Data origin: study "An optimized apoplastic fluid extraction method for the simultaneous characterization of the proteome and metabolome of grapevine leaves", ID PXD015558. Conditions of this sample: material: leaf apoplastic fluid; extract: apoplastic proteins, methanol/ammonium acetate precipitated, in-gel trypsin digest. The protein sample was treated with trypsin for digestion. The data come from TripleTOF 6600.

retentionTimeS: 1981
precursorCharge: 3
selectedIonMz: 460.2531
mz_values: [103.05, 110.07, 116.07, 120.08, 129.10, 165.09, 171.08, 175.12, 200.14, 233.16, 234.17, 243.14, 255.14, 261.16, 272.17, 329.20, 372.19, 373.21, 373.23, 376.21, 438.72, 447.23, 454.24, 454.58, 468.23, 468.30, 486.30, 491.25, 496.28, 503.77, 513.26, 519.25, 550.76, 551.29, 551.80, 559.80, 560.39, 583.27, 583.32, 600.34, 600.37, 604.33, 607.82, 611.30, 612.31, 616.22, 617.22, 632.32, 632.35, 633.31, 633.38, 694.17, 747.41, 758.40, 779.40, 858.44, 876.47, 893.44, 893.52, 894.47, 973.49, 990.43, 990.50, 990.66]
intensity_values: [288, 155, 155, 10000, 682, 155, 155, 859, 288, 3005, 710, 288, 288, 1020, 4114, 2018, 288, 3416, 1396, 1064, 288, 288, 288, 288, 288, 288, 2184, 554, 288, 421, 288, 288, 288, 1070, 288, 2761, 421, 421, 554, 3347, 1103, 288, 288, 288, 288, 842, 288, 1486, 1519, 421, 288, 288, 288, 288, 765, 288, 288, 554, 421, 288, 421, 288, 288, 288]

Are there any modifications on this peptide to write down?
Nope.

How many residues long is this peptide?
The peptide has 11 residues.

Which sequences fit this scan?
  FIKNEFNLTPR 0.99

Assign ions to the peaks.
120.08 (imm. F); 175.12 (y1); 233.16 (a2); 243.14 (int. KN); 255.14 (y2-NH3); 261.16 (b2); 272.17 (y2); 372.19 (int. KNE); 373.21 (y3); 438.72 (y7^2); 447.23 (b7^2); 454.24 (precursor-H2O^3); 454.58 (precursor-NH3^3); 468.30 (y4-H2O); 486.30 (y4); 503.77 (b8^2); 519.25 (int. KNEF); 551.29 (y9-NH3^2); 551.80 (y9-NH3^2+i); 559.80 (y9^2); 583.32 (y5-NH3); 600.34 (y5); 607.82 (y10-NH3^2); 632.35 (b5); 747.41 (y6); 779.40 (b6); 858.44 (y7-H2O); 876.47 (y7); 893.44 (b7); 973.49 (y8-NH3); 990.50 (y8)

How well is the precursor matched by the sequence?
theoretical_mz=460.2541; error=-2.2 ppm.

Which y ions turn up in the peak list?
y1, y2, y3, y4, y5, y6, y7, y8 and y9.